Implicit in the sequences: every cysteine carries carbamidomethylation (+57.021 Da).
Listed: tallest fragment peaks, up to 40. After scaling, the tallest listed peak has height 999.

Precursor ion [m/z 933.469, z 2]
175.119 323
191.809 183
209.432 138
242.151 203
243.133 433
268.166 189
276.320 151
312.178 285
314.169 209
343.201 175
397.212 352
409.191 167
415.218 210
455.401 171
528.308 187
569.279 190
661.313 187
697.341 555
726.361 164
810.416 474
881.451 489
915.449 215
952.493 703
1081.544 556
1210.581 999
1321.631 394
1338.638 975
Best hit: LEATLQEEAAIQQEHR
Confidence in the match: 0.99
Also possible: -
Elemental formula: C78H128N24O29
Theoretical neutral mass: 1864.9279 Da
Bond coverage: 13 of 15
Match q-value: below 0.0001
From protein: Mitochondrial proton/calcium exchanger protein (LETM1, O95202)
Location: 466-481
Organism: Homo sapiens
Residues whose order the peaks leave open: L1-E2, Q13-E14
Fragment matches: y10 = 1210.581 | y11 = 1338.638 | y8 = 952.493 | y9 = 1081.544 | y5 = 697.341 | y7 = 881.451 | y6 = 810.416 | b2 = 243.133 | b4-18 = 397.212 | y1 = 175.119 | y2 = 312.178 | b4 = 415.218 | b3 = 314.169 | int. LQ = 242.151 | y4 = 569.279 | b5 = 528.308 | y11-17^2 = 661.313 | y12^2 = 726.361

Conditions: The origin of the sample is Homo sapiens. Recorded for this sample: material: retinal pigment epithelium, organelle-enriched fraction; clinical group: early AMD (Minnesota Grading System stage 2). Digestion protease: trypsin. Spectrometer: Orbitrap Fusion Lumos.